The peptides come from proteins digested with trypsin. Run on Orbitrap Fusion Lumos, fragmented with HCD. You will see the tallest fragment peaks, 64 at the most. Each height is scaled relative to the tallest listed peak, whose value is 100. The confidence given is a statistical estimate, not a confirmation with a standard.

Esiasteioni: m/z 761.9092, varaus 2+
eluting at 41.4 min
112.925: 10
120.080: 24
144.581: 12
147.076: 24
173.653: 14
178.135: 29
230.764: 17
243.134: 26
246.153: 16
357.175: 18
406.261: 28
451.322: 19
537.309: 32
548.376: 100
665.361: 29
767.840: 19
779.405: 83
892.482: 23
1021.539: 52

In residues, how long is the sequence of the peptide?
10 residues.

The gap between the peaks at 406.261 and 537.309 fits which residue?
Here the gap is 131.048, a match for methionine (M) with its residue mass of 131.040.

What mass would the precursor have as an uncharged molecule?
Applying (m/z − 1.00728) × 2 yields 1521.804 Da.

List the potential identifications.
[TMTpro]-TMQNLEIELQ
Conf.: almost certain, 99%

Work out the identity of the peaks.
y1 = 147.076, b1 = 406.261, b2 = 537.309, b3 = 665.361, b4 = 779.405, b5 = 892.482, b6 = 1021.539, y2-NH3 = 243.134, internal NLE = 357.175

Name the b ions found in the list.
b1, b2, b3, b4, b5 and b6.

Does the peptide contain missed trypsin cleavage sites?
None were missed.

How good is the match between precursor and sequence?
m/z calculated: 761.9089. Resulting error: +0.3 ppm.

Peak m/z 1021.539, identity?
What appears at m/z 1021.539 is b6, namely the first 6 residues (TMQNLE), charge 1+.